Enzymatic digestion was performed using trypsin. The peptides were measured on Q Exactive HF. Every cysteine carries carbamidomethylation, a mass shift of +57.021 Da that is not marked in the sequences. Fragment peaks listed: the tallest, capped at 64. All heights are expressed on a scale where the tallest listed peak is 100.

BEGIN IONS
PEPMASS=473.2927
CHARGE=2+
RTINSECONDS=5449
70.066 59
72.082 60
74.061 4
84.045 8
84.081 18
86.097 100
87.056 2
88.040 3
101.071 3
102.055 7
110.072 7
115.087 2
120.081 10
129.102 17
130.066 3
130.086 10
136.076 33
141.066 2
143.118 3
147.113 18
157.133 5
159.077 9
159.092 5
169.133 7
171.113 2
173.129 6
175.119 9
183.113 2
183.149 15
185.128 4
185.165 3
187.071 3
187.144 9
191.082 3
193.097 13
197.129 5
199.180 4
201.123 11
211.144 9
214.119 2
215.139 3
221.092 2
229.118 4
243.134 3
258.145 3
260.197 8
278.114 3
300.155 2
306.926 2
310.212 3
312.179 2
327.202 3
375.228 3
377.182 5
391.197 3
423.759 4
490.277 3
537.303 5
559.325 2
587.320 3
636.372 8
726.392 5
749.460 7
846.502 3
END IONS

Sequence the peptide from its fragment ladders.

The neutral mass calculated from the precursor m/z 473.2927 and charge 2+ is 944.571 Da.

y series | from C-terminus | start H2O + H+ (19.018):
y1 147.113: +128.095 = K
y2 260.197: +113.084 = L/I
y4 537.303: +277.106 = a gap (could be N + Y, in either order)
y5 636.372: +99.069 = V
y6 749.460: +113.088 = L/I
y7 846.502: +97.042 = P
Taking the last y ion from MH+ leaves 99.08 = V

b-ion series, N-terminus onward, starting at 1.007 (a proton):
b2 197.129: +196.122 = a gap (could be P + V, in either order)
b3 310.212: +113.083 = L/I

These steps get as far as VPLV[277.106]LK, leaving the gaps open. Mass does not tell L from I, so L stands for either.

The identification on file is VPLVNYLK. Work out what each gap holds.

The gap of 277.106 is NY, calculated 277.106.
Total: 944.570 Da calculated, 944.571 Da from the precursor.

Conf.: 0.99
Assignments:
| m/z | ion |
|---|---|
| 70.066 | immonium P |
| 72.082 | immonium V |
| 84.081 | immonium K-NH3 |
| 86.097 | immonium L/I |
| 87.056 | immonium N |
| 129.102 | y_1-H2O |
| 130.086 | y_1-NH3 |
| 136.076 | immonium Y |
| 147.113 | y_1 |
| 169.133 | a_2 |
| 183.149 | int PL-CO |
| 197.129 | b_2 |
| 211.144 | int PL |
| 214.119 | int VN |
| 260.197 | y_2 |
| 278.114 | int NY |
| 310.212 | b_3 |
| 327.202 | int LVN |
| 375.228 | y_6^2 |
| 377.182 | int VNY |
| 391.197 | int NYL |
| 423.759 | y_7^2 |
| 537.303 | y_4 |
| 587.320 | int PLVNY |
| 636.372 | y_5 |
| 749.460 | y_6 |
| 846.502 | y_7 |